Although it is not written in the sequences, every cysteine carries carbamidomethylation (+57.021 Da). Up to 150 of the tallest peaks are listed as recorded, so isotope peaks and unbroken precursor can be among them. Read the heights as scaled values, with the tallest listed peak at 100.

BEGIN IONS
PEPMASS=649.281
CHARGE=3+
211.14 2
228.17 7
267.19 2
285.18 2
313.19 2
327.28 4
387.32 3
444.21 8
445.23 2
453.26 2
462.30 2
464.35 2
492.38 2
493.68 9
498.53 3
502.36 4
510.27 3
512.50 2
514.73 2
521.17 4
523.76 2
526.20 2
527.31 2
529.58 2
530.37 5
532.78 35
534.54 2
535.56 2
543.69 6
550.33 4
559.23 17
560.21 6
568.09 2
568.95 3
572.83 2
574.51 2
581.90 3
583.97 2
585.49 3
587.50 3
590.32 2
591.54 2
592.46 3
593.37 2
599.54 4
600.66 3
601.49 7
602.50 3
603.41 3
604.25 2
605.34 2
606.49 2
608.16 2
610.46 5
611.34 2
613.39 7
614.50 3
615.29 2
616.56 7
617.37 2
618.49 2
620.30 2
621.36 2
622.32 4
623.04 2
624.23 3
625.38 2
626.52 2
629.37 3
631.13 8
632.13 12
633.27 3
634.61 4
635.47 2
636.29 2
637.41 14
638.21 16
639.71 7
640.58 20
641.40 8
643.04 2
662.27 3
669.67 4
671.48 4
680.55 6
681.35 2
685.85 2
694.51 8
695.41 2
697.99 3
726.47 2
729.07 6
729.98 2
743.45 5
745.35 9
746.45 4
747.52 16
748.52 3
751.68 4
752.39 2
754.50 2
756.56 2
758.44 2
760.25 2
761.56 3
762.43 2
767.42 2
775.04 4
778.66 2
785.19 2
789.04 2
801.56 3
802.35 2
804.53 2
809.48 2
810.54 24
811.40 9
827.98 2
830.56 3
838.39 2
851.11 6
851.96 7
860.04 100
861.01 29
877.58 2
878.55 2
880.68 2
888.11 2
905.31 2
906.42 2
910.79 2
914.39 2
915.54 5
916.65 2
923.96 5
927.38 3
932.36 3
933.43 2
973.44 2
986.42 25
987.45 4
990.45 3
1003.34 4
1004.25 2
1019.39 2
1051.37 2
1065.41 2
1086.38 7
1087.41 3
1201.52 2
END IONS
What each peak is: 387.32 y3+, 444.21 y4+, 559.23 y5+, 745.35 y6+, 905.31 y7+, 1019.39 y8+, 810.54 y13++, 860.04 y14++, 228.17 b2+, 327.28 b3+, 927.38 b8+, 445.23 y4+ isotope, 560.21 y5+ isotope, 746.45 y6+ isotope
Top candidate: VQVYDHGQNCWN[+0.9840]GPDR
Assignment confidence: 0.99
PTMs: deamidation on N12 | Elemental formula: C82H116N26O28S | Explained intensity: 25% | Bond coverage: 8 of 15 | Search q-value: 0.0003 | Order not fixed by the main ion series: V1-Q2, Y4-Q8, P14-R16

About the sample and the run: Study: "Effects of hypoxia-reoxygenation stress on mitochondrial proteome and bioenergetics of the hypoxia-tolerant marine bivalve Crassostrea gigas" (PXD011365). Taxonomy: Magallana gigas. Conditions of this sample: material: gill mitochondria; extract: phosphoprotein-enriched mitochondrial proteins. The digestion used trypsin. The fragment scans are low resolution (about ±0.5 m/z).